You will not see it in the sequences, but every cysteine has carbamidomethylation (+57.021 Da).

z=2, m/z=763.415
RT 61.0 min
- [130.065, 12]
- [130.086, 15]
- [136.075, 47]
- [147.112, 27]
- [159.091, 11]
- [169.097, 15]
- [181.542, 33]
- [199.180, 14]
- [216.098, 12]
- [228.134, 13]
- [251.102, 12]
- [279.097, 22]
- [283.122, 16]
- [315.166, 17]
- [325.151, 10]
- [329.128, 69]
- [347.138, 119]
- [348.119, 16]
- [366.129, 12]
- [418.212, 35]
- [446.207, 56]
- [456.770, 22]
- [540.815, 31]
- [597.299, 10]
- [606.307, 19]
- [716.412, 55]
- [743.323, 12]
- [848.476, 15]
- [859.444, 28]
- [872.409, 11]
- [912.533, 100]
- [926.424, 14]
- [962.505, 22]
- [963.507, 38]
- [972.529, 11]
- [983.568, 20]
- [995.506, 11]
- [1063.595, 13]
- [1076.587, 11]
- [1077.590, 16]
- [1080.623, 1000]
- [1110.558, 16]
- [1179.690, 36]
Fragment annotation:
* 716.412 = y6
* 912.533 = y8 +PV
* 456.770 = y8²⁺
* 983.568 = y9 +A
* 1080.623 = y10 +P
* 540.815 = y10²⁺
* 1179.690 = y11 +V
* 347.138 = b3 +MSQ
* 446.207 = b4 +V
* 1063.595 = y10-NH3
* 329.128 = b3-H2O
* 418.212 = a4
* 169.097 = int(PA)
* 216.098 = int(SQ)
* 228.134 = int(QV)
* 315.166 = int(SQV)
Peptide: MSQVPAPVPLMSLR - 90%
PTMs: none
Chemical formula: C67H116N18O18S2
Calculated mass: 1524.8156 Da
Share of listed intensity explained: 77%
Bonds covered: 5 of 13
From protein: Serine/arginine repetitive matrix protein 2 (SRRM2, Q9UQ35)
Protein's organism: Homo sapiens
Precursor neutral mass: 1524.815 Da
Residues whose order the peaks leave open: M1-Q3, P7-V8, P9-R14

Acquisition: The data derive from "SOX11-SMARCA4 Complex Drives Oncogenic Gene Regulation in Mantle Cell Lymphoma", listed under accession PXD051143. Sample: Homo sapiens. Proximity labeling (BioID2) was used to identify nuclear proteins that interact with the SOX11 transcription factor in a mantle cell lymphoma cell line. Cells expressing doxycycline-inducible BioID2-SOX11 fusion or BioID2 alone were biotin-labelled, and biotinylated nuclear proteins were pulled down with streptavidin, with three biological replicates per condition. Conditions of this sample: strain: JVM2; material: nuclear protein extract; genotype: BioID2 only (control); treatment: doxycycline 0.1 ug/mL and biotin 50 uM; time: 24 h; extract: streptavidin pull-down of biotinylated proteins. Cleaved with trypsin. MS2 spectra: HCD, acquired on Orbitrap Fusion Lumos.